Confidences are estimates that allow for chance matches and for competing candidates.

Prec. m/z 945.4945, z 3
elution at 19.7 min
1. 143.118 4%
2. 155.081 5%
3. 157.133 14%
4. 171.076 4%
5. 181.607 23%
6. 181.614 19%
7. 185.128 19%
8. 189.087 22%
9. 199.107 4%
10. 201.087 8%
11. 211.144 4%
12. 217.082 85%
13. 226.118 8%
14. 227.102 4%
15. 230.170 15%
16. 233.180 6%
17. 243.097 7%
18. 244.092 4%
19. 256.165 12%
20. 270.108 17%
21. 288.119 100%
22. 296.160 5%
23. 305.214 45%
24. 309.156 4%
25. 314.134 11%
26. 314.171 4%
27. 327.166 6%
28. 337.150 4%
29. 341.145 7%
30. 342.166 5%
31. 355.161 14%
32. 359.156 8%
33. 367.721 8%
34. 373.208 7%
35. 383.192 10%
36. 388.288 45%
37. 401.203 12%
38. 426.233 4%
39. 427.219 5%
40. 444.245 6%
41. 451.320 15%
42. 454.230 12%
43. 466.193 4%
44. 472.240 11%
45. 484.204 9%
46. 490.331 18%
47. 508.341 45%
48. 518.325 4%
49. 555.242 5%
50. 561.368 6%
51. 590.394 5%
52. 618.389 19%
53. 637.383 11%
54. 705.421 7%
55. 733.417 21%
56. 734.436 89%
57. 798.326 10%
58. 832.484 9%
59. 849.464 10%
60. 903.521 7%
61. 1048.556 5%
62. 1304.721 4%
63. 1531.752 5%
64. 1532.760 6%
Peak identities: 451.32 y1, 508.34 y2, 637.38 y3, 734.44 y4, 367.72 y4++, 849.46 y5, 1048.56 y7, 1531.75 y12, 217.08 b2, 288.12 b3, 401.20 b4, 472.24 b5, 490.33 y2-H2O, 270.11 b3-H2O, 383.19 b4-H2O, 454.23 b5-H2O, 189.09 a2, 373.21 a4, 444.25 a5, 155.08 int PG, 157.13 int AL-CO, 185.13 int AL, 199.11 int PE-CO, 201.09 int EA, 226.12 int PGA, 227.10 int PE, 244.09 int QD, 256.17 int ALA, 296.16 int EAL-H2O, 314.17 int EAL, 341.15 int QDP, 355.16 int PGAE, 484.20 int PGAEE, 555.24 int PGAEEA, 561.37 int AGK(+304.21), 618.39 int GAGK(+304.21), 305.21 whole tag, 1532.76 y12 M+1
Leading candidate: SEALAVDGAGK(+304.21)PGAEEAQDPEGK(+304.21) (confidence 99%)
Elemental formula: C108[13C]14H198N28[15N]4O44; Calculated monoisotopic mass: 2833.4591 Da; Precursor error: +0.9 ppm; Share of listed intensity explained: 74%; Cleavages seen: 11 of 22; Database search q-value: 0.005; Protein: Chromogranin-A (CHGA, P10645); Location: 272-294; Measured neutral mass: 2833.462 Da; Residues the ladder does not order: S1-E2, V6-K11, P12-E16, A17-Q18

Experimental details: Sample from Homo sapiens. Sample conditions: material: Merkel cell carcinoma cells. Proteolysis was carried out with trypsin. Instrument: Orbitrap Eclipse, HCD.